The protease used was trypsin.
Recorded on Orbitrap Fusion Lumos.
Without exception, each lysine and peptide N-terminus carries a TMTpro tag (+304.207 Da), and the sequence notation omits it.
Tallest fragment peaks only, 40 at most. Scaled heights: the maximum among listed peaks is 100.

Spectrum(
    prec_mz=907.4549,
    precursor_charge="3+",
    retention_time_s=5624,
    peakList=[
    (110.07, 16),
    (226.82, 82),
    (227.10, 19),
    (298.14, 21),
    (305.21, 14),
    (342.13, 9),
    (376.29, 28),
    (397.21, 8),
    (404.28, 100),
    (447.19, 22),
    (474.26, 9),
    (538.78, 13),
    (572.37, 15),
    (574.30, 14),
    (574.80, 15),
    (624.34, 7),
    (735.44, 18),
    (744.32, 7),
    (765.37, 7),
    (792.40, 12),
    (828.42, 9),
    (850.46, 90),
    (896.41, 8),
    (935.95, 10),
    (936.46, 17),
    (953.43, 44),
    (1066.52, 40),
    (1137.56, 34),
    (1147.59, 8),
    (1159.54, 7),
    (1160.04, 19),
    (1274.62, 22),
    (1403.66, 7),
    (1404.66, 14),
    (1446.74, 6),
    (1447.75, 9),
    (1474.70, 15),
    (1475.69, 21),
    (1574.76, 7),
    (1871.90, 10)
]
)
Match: VPAYDPEAVAEHAIGMMMTLNR
Probability: 99%
Other possibilities: none in contention
Mods: only the fixed ones; Molecular formula: C112[13C]7H191N29[15N]2O35S3; Calculated mass: 2719.3457 Da; Explained intensity: 74%; Cleavages seen: 13 of 21
Peak annotations: 110.07 [imm H], 227.10 [internal PE], 298.14 [internal PEA], 305.21 [tag ion], 342.13 [internal DPE], 376.29 [a_1], 397.21 [internal PEAV], 404.28 [b_1], 447.19 [internal PAYD], 572.37 [b_3], 735.44 [b_4], 765.37 [y_6], 792.40 [b_12(2+)], 850.46 [b_5], 896.41 [y_7], 935.95 [y_17(2+)], 936.46 [y_17(2+) isotope], 953.43 [y_8], 1066.52 [y_9], 1137.56 [y_10], 1147.59 [b_8], 1274.62 [y_11], 1403.66 [y_12], 1446.74 [b_11], 1447.75 [b_11 isotope], 1474.70 [y_13], 1475.69 [y_13 isotope]